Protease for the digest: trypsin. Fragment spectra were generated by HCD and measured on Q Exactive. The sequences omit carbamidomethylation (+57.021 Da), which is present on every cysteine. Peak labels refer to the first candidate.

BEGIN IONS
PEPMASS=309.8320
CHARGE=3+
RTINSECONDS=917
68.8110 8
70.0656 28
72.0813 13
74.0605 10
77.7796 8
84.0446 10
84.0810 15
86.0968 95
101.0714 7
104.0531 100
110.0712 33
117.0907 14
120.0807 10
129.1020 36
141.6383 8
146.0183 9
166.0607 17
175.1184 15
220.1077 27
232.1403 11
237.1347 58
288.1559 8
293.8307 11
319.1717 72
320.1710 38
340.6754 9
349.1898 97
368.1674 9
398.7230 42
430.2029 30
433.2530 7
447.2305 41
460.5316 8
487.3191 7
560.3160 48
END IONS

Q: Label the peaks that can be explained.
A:
| m/z | ion |
|---|---|
| 175.1184 | y1 +R |
| 232.1403 | y2 +G |
| 319.1717 | y3 +S |
| 447.2305 | y4 +Q |
| 560.3160 | y5 +L |
| 349.1898 | y6(2+) +H |
| 398.7230 | y7(2+) +V |
| 430.2029 | y4-17 |
| 340.6754 | y6-17(2+) |
| 237.1347 | internal-VH |
| 72.0813 | imm(V) |
| 84.0446 | imm(Q-17) |
| 86.0968 | imm(L/I) |
| 101.0714 | imm(Q) |
| 104.0531 | imm(M) |
| 110.0712 | imm(H) |

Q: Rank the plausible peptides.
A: MVHLQSGR
Estimated probability: 0.99
Other contenders: none close